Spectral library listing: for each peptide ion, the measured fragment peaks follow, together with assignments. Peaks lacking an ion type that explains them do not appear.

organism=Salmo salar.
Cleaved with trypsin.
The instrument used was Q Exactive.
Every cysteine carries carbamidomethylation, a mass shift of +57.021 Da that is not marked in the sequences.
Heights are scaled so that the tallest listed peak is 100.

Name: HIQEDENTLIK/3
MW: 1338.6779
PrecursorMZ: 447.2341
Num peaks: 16
223.156 69 a2
251.151 82 b2
260.197 47 y2
361.199 100 b3-H2O
373.281 14 y3
379.209 29 b3
474.327 18 y4
491.225 13 b4-NH3
508.253 30 b4
588.372 21 y5
623.280 29 b5
699.400 10 y6-H2O
717.415 12 y6
752.326 9 b6
832.446 3 y7
866.367 4 b7
Certainty: 99%